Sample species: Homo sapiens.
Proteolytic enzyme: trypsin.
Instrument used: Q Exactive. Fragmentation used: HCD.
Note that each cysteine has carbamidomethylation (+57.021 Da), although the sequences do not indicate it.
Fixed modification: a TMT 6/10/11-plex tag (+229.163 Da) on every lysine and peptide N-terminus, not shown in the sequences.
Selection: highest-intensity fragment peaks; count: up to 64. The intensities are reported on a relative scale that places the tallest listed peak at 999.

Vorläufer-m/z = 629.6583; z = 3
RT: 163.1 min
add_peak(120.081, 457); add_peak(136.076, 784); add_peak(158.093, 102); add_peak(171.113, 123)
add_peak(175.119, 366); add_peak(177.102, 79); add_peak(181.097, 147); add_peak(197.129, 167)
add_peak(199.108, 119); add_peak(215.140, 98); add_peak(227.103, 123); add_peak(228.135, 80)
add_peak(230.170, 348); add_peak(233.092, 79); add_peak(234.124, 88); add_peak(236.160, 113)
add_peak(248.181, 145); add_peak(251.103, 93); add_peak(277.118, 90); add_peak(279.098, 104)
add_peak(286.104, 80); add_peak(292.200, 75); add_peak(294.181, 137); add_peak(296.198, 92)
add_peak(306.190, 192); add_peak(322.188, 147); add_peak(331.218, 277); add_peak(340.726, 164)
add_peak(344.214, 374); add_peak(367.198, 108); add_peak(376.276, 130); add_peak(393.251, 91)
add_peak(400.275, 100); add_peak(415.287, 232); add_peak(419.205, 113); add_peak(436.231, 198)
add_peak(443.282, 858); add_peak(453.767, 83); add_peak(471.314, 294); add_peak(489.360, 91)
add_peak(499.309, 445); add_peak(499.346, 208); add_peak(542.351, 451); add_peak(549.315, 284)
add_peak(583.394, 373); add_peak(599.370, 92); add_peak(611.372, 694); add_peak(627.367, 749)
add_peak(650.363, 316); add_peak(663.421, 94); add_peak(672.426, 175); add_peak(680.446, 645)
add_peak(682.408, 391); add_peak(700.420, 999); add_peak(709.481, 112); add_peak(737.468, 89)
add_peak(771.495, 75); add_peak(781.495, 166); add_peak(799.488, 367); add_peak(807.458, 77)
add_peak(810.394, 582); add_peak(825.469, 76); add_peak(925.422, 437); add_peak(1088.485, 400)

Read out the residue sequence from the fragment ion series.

The precursor at m/z 629.6583, charge 3+, has a neutral mass of 1885.953 Da.

With water plus a proton (19.018) as the starting point, the y ladder from the C-terminus reads:
y1 175.119: +156.101 = R
y2 322.188: +147.069 = F
y3 436.231: +114.043 = N
y4 549.315: +113.084 = L/I
y5 650.363: +101.048 = T
y6 810.394: +160.031 = C(+57.02)
y7 925.422: +115.028 = D
y8 1088.485: +163.063 = Y
Last y -> MH+ (whole peptide): 798.48 = an unresolved gap

b series, N-terminal residue first, counted from a proton (1.007):
b1 344.214: +343.207 = N with the terminal +229.16
b2 443.282: +99.068 = V
b3 542.351: +99.069 = V
b5 700.420: +158.069 = a gap (could be A + S, or G + T, in either order)
b6 799.488: +99.068 = V

Partial sequence: NVV{158.069}VYDCTLNFR. Leu and Ile weigh the same, so both are written L.

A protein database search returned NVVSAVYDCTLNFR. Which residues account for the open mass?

158.069 Da is SA, whose residues add up to 158.069.
Total: 1885.956 Da calculated, 1885.953 Da from the precursor.

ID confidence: 0.99
Peak annotations:
120.081,imm(F)
136.076,imm(Y)
158.093,y1-17
171.113,int(AV)
175.119,y1
197.129,int(TL-18)
215.140,int(TL)
228.135,int(LN)
230.170,cleaved tag
251.103,int(YD-28)
279.098,int(YD)
322.188,y2
344.214,b1
415.287,a2
419.205,y3-17
436.231,y3
443.282,b2
542.351,b3
549.315,y4
611.372,b4-18
650.363,y5
672.426,a5
682.408,b5-18
700.420,b5
771.495,a6
799.488,b6
810.394,y6
925.422,y7
1088.485,y8